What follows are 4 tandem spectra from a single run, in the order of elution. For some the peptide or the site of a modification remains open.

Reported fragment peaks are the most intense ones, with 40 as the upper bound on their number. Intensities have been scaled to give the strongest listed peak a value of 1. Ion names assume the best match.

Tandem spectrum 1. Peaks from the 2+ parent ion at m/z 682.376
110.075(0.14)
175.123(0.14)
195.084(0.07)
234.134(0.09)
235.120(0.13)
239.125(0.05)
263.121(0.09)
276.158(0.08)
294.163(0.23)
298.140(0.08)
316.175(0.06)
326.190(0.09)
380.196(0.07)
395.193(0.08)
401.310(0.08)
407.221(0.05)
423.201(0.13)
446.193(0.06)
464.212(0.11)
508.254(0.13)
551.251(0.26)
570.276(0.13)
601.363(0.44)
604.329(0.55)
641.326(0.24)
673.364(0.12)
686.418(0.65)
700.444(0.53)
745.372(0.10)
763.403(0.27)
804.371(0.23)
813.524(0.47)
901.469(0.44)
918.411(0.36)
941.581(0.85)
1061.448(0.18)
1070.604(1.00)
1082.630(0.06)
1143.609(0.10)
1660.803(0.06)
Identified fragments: y5 (601.363) | y6 (700.444) | y7 (813.524) | y8 (941.581) | y9 (1070.604) | b4 (423.201) | b5 (551.251) | b7 (763.403) | internal HEQL (508.254)
Hits:
* VGHEQLVGE[+14.0157]IIR: 0.35
Observed mass: 1362.737 Da

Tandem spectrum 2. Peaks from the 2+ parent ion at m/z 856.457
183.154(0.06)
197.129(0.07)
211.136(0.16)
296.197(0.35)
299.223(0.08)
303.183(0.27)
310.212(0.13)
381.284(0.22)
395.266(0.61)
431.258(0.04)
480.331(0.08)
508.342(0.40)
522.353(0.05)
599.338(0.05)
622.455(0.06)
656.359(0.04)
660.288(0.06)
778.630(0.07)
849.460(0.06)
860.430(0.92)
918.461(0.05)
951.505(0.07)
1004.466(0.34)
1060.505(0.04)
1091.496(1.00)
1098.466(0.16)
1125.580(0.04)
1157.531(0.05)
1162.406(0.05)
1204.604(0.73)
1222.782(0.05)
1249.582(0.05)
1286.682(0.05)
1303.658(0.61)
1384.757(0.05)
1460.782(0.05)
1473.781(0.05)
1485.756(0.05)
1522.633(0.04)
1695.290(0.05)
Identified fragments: y2 (303.183) | y9 (1004.466) | y10 (1091.496) | y11 (1204.604) | y12 (1303.658) | b3 (310.212) | b5 (508.342) | internal PV (197.129) | internal PVV (296.197) | internal PVVV (395.266)
Hits:
* IPVVVISGSPTTE[+14.0157]DQR: 0.25
* IPVVVISGSPTTED[+14.0157]QR: 0.10
Too few site-determining ions to place the modification firmly.
Observed mass: 1710.899 Da

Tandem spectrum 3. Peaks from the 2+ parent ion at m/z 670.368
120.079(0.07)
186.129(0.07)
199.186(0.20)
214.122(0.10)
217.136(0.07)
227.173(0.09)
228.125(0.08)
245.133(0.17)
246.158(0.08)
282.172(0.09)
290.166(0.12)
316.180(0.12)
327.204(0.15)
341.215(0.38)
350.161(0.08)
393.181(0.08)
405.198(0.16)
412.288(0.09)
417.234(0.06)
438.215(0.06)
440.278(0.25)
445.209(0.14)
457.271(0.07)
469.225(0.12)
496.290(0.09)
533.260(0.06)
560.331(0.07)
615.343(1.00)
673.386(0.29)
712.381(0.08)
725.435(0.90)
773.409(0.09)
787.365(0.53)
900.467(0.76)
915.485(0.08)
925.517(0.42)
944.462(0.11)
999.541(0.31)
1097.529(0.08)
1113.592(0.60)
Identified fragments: y2 (290.166) | y3 (405.198) | y5 (615.343) | y8 (900.467) | y9 (999.541) | y10 (1113.592) | b2 (227.173) | b3 (341.215) | internal INV (327.204)
Hits:
* IINVIGDPIDE[+14.0157]K: 0.80
* IINVIGDPID[+14.0157]EK: 0.05
Too few site-determining ions to place the modification firmly.
Observed mass: 1338.721 Da

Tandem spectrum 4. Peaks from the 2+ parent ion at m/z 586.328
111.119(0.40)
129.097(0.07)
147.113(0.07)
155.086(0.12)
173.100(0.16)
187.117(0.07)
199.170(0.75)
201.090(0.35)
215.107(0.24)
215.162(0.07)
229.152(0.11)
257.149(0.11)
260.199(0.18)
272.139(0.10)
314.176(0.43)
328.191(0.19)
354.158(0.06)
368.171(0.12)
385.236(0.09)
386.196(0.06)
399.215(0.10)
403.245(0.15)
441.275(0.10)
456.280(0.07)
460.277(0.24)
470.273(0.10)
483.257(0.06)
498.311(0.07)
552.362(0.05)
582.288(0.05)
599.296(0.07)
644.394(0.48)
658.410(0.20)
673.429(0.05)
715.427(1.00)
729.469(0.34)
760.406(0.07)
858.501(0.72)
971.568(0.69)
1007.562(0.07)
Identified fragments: y1 (147.113) | y2 (260.199) | y4 (460.277) | y6 (644.394) | y7 (715.427) | y8 (858.501) | y9 (971.568) | b2 (201.090) | b3 (314.176) | b6 (599.296) | internal LE[+14.0157] (257.149) | internal ELE[+14.0157] (386.196)
Hits:
* AELE[+14.0157]AALAELK: 0.90
Modified residues: methylation on E4 | Chemical formula: C52H90N12O18 | Intensity explained: 52% | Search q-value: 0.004 | Observed mass: 1170.641 Da

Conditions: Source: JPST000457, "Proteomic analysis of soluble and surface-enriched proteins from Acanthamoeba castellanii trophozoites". Peptides were generated by digestion with trypsin.